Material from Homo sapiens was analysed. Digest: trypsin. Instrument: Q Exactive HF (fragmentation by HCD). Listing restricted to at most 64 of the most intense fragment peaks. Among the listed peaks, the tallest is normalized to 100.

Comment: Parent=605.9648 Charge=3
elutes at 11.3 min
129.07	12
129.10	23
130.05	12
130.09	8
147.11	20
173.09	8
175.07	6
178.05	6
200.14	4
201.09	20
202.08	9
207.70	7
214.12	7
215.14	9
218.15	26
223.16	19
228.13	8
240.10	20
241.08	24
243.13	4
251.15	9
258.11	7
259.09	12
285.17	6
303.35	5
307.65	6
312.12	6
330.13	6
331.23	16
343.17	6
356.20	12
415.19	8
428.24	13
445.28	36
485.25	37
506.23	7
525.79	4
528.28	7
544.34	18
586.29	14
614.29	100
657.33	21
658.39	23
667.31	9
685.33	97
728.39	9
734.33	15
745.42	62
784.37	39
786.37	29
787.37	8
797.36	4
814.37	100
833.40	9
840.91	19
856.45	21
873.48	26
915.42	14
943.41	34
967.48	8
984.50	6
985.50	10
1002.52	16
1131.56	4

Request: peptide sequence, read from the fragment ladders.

The neutral mass calculated from the precursor m/z 605.9648 and charge 3+ is 1814.873 Da.

y series, C-terminal residue first, counted from water plus a proton (19.018):
y1 147.11: +128.09 = K
y2 218.15: +71.04 = A
y3 331.23: +113.08 = L/I
y4 445.28: +114.05 = N
y5 544.34: +99.06 = V
y6 658.39: +114.05 = N
y7 745.42: +87.03 = S
y8 873.48: +128.06 = Q
y9 1002.52: +129.04 = E
y10 1131.56: +129.04 = E
Step from the last y ion to MH+: 684.32 = an unassigned stretch

Here is the b series, read from the N-terminus and starting from a proton (1.007):
b2 285.17: +284.16 = a gap (could be Q + R, in either order)
b3 356.20: +71.03 = A
b4 485.25: +129.05 = E
b5 614.29: +129.04 = E
b6 685.33: +71.04 = A
b7 814.37: +129.04 = E
b8 943.41: +129.04 = E

Partial sequence: [284.16 Da]AEEAEEQSNVNLAK. I and L are not distinguished.

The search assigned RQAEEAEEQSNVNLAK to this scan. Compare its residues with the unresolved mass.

284.16 = RQ (calculated 284.160)
Whole peptide: calculated 1814.876 Da, measured 1814.873.

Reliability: firm, 99%
Annotated peaks:
129.10 → y1-H2O
130.09 → y1-NH3
147.11 → y1
173.09 → int AE-CO
200.14 → y2-H2O
201.09 → int AE
202.08 → int SN
214.12 → int NV
218.15 → y2
228.13 → int NL
240.10 → int EQ-H2O
241.08 → int EE-H2O
258.11 → int EQ
259.09 → int EE
285.17 → b2
307.65 → b5^2
312.12 → int AEE-H2O
330.13 → int AEE
331.23 → y3
343.17 → b6^2
356.20 → b3
415.19 → int SNVN
445.28 → y4
485.25 → b4
544.34 → y5
586.29 → a5
614.29 → b5
657.33 → a6
658.39 → y6
667.31 → b6-H2O
685.33 → b6
728.39 → y7-NH3
734.33 → b13-H2O^2
745.42 → y7
786.37 → a7
814.37 → b7
856.45 → y8-NH3
873.48 → y8
915.42 → a8
943.41 → b8
985.50 → y9-NH3
1002.52 → y9
1131.56 → y10